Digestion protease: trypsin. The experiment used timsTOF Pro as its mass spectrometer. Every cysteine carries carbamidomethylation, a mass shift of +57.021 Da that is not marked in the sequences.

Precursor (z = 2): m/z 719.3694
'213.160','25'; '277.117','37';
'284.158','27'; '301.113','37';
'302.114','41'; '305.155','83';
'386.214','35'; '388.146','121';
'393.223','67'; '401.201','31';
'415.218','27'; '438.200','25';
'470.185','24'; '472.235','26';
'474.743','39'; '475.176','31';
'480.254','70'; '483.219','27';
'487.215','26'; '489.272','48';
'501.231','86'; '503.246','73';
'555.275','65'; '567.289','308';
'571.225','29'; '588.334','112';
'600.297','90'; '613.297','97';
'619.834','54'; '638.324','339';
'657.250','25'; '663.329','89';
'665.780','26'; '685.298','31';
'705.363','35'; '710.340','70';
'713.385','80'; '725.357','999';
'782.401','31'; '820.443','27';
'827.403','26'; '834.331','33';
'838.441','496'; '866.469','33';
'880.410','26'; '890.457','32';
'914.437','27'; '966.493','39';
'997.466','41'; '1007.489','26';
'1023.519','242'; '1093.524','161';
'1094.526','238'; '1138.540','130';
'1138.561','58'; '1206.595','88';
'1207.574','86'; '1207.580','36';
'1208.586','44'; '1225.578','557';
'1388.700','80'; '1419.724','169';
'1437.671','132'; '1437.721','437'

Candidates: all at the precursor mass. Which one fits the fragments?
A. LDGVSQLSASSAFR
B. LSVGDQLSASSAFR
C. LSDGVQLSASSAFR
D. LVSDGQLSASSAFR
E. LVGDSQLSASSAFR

D

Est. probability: 0.99
Peak labels: 213.160 = b2; 301.113 = DGQ internal; 388.146 = SDGQ internal; 393.223 = y3; 415.218 = b4; 472.235 = b5; 474.743 = y9-H2O++; 480.254 = y4; 567.289 = y5; 600.297 = b6; 613.297 = y12++; 638.324 = y6; 713.385 = b7; 725.357 = y7; 782.401 = b8-H2O; 838.441 = y8; 966.493 = y9; 1023.519 = y10; 1138.540 = y11; 1207.574 = y12-H2O; 1208.586 = y12-H2O isotope; 1225.578 = y12; 1437.721 = p